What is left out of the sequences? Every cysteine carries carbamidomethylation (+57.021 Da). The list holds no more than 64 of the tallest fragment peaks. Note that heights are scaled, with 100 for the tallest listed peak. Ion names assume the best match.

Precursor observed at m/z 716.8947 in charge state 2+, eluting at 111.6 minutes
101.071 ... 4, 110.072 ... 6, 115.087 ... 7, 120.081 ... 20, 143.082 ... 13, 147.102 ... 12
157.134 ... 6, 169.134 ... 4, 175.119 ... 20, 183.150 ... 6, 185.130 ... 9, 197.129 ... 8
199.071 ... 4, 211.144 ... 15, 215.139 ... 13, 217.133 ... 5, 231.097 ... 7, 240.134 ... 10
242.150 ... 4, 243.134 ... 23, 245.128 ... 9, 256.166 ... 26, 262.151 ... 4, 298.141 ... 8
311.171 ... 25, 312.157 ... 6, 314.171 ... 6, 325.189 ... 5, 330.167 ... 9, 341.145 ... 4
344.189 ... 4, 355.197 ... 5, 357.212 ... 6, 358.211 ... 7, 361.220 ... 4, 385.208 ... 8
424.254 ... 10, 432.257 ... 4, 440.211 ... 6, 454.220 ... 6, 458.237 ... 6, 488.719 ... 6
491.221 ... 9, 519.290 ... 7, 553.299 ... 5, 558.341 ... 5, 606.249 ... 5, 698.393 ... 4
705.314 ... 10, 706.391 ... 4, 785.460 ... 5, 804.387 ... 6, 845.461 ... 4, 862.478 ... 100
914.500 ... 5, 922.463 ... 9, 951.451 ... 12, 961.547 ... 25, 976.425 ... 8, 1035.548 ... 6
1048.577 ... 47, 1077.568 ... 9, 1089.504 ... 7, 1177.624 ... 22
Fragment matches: y1 +R (175.119); y2 +S (262.151); y3 +V (361.220); y4 +A (432.257); y5 +S (519.290); y7²⁺ +PV (358.211); y8 +F (862.478); y9 +V (961.547); y10 +S (1048.577); y11 +E (1177.624); b2 +AA (143.082); b3 +L (256.166); b4 +E (385.208); b9 (914.500); b6-H2O (553.299); a2 (115.087); a4 (357.212); internal AL-CO (157.134); internal PV-CO (169.134); internal AL (185.130); internal PV (197.129); internal LE-CO (215.139); internal FP-CO (217.133); internal LE (243.134); internal FP (245.128); internal LES-H2O (312.157); internal ALE (314.171); internal LES (330.167); internal PVSA (355.197); immonium F (120.081)
Rank 1: AALESVFPVSAVSR
Assignment confidence: 99%
Chemical formula: C64H105N17O20 | Calculated monoisotopic mass: 1431.7722 Da | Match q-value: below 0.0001 | Protein: Cilia- and flagella-associated protein 206 (CHLRE_04g230340v5, A0A2K3DUY6) | Location: 142-155 | Stretches of unproven order: P8-V9

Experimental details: The sample comes from Chlamydomonas reinhardtii. Sample conditions: strain: 21gr (CC-1690, mt+); genotype: wild type; material: cilia. Digestion was done with trypsin. Note that the data were acquired on Q Exactive HF with HCD fragmentation.